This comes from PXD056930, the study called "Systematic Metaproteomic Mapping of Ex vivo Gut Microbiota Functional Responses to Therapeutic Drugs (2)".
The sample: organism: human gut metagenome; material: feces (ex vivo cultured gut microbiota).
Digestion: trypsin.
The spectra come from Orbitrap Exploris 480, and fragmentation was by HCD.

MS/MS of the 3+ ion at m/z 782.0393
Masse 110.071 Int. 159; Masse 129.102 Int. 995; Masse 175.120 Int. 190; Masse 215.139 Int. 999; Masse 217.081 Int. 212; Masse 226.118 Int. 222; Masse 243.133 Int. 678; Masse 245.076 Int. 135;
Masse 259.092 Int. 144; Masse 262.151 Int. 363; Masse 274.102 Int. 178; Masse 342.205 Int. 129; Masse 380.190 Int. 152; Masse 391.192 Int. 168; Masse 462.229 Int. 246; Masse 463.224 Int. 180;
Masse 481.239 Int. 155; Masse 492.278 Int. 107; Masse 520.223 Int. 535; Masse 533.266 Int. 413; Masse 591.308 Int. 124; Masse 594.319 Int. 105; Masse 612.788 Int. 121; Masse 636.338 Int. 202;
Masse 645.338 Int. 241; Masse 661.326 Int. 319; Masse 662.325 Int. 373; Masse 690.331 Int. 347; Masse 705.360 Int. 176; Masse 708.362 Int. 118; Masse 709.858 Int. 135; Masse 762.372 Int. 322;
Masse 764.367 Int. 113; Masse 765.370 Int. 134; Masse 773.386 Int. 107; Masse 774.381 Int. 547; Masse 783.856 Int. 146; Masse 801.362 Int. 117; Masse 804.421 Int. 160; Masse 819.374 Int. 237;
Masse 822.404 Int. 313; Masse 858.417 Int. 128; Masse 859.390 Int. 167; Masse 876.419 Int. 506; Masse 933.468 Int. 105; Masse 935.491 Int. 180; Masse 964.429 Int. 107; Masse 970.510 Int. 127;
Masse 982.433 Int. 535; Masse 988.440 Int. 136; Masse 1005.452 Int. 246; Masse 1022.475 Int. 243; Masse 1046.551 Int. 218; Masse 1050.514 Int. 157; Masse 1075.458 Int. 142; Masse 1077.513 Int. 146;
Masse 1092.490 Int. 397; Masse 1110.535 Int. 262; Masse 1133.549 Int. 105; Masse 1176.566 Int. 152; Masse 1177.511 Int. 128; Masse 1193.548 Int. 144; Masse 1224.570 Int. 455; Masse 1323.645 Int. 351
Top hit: LEHTINNLDNVSENTTSAESR, 99%
Mass error: +0.9 ppm; Explained intensity: 26%; Bonds covered: 12 of 20; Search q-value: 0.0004; Neutral mass: 2343.096 Da
Marked peaks:
Masse 110.071 Int. 159 imm H; Masse 129.102 Int. 995 ?; Masse 175.120 Int. 190 y1+; Masse 215.139 Int. 999 a2+; Masse 217.081 Int. 212 ?; Masse 226.118 Int. 222 ?; Masse 243.133 Int. 678 b2+; Masse 245.076 Int. 135 ?;
Masse 259.092 Int. 144 ?; Masse 262.151 Int. 363 y2+; Masse 274.102 Int. 178 ?; Masse 342.205 Int. 129 ?; Masse 380.190 Int. 152 b3+; Masse 391.192 Int. 168 y3+; Masse 462.229 Int. 246 y4+; Masse 463.224 Int. 180 b4-H2O+;
Masse 481.239 Int. 155 b4+; Masse 492.278 Int. 107 ?; Masse 520.223 Int. 535 ?; Masse 533.266 Int. 413 ?; Masse 591.308 Int. 124 ?; Masse 594.319 Int. 105 b5+; Masse 612.788 Int. 121 ?; Masse 636.338 Int. 202 ?;
Masse 645.338 Int. 241 ?; Masse 661.326 Int. 319 ?; Masse 662.325 Int. 373 ?; Masse 690.331 Int. 347 ?; Masse 705.360 Int. 176 ?; Masse 708.362 Int. 118 b6+; Masse 709.858 Int. 135 ?; Masse 762.372 Int. 322 ?;
Masse 764.367 Int. 113 ?; Masse 765.370 Int. 134 ?; Masse 773.386 Int. 107 ?; Masse 774.381 Int. 547 ?; Masse 783.856 Int. 146 ?; Masse 801.362 Int. 117 ?; Masse 804.421 Int. 160 ?; Masse 819.374 Int. 237 ?;
Masse 822.404 Int. 313 b7+; Masse 858.417 Int. 128 ?; Masse 859.390 Int. 167 ?; Masse 876.419 Int. 506 ?; Masse 933.468 Int. 105 ?; Masse 935.491 Int. 180 b8+; Masse 964.429 Int. 107 ?; Masse 970.510 Int. 127 ?;
Masse 982.433 Int. 535 ?; Masse 988.440 Int. 136 ?; Masse 1005.452 Int. 246 ?; Masse 1022.475 Int. 243 ?; Masse 1046.551 Int. 218 ?; Masse 1050.514 Int. 157 b9+; Masse 1075.458 Int. 142 ?; Masse 1077.513 Int. 146 ?;
Masse 1092.490 Int. 397 ?; Masse 1110.535 Int. 262 ?; Masse 1133.549 Int. 105 ?; Masse 1176.566 Int. 152 ?; Masse 1177.511 Int. 128 ?; Masse 1193.548 Int. 144 ?; Masse 1224.570 Int. 455 ?; Masse 1323.645 Int. 351 ?